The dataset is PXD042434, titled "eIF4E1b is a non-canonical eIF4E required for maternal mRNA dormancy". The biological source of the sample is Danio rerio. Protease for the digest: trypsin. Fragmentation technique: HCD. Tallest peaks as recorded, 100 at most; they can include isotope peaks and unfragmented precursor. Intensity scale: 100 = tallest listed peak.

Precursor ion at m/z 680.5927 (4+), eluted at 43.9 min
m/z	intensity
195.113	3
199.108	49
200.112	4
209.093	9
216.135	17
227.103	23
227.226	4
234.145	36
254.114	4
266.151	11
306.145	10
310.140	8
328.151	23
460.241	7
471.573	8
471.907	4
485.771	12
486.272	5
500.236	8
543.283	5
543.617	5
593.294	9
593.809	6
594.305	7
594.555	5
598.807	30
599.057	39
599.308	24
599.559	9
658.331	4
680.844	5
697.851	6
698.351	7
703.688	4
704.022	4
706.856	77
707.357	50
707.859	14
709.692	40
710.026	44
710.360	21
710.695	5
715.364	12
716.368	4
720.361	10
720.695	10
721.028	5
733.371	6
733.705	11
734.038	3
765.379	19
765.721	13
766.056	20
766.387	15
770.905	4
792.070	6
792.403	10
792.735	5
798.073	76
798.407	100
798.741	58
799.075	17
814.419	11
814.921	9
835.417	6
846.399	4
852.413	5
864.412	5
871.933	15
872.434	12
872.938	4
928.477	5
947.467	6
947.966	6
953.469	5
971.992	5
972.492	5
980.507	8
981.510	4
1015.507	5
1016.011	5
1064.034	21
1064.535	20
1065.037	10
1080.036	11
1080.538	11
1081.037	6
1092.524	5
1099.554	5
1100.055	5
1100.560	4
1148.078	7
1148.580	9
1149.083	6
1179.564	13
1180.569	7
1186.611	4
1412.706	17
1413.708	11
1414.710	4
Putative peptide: TPEPPAPSSIDSKPESEVRPASPESK (confidence 0.99)
Mods: none
Elemental formula: C116H187N31O44
Calculated monoisotopic mass: 2718.3348 Da
Intensity explained: 83%
Measured neutral mass: 2718.342 Da
Order not fixed by the main ion series: T1-P2, S16-E17, V18-R19, P20-S22, P23-E24, S25-K26
Matched peaks: 195.11 internal PP, 199.11 b2, 200.11 b2 13C, 209.09 internal PE-H2O, 216.14 y2-H2O, 227.10 internal PE, 234.15 y2, 266.15 internal PPA, 310.14 b3-H2O, 328.15 b3, 460.24 y4, 471.57 y13(3+), 471.91 y13(3+) 13C, 485.77 y9(2+), 486.27 y9(2+) 13C, 500.24 internal PSSID, 543.28 y15(3+), 543.62 y15(3+) 13C, 593.29 b6, 593.81 y11(2+), 598.81 y23(4+), 599.06 y23(4+) 13C, 599.31 y23(4+) 13C2, 599.56 y23(4+) 13C3, 658.33 y12(2+), 697.85 y13-H2O(2+), 698.35 internal PESEVR, 706.86 y13(2+), 707.36 y13(2+) 13C, 707.86 y13(2+) 13C2, 709.69 y20(3+), 710.03 y20(3+) 13C, 710.36 y20(3+) 13C2, 710.70 y20(3+) 13C3, 715.36 y7, 716.37 y7 13C, 733.37 y21(3+), 733.71 y21(3+) 13C, 734.04 y21(3+) 13C2, 770.91 y14(2+), 798.07 y23(3+), 798.41 y23(3+) 13C, 798.74 y23(3+) 13C2, 799.08 y23(3+) 13C3, 814.42 y15(2+), 814.92 y15(2+) 13C, 846.40 b9-H2O, 864.41 b9, 871.93 y16(2+), 872.43 y16(2+) 13C, 872.94 y16(2+) 13C2, 928.48 y17(2+), 971.99 y18(2+), 972.49 y18(2+) 13C, 1015.51 y19(2+), 1016.01 y19(2+) 13C, 1064.03 y20(2+), 1064.54 a11, 1092.52 b11, 1099.55 y21(2+), 1100.06 y21(2+) 13C, 1100.56 y21(2+) 13C2, 1148.08 y22(2+), 1148.58 y22(2+) 13C, 1149.08 y22(2+) 13C2, 1179.56 b12, 1180.57 b12 13C, 1186.61 y11, 1412.71 y13, 1413.71 y13 13C, 1414.71 y13 13C2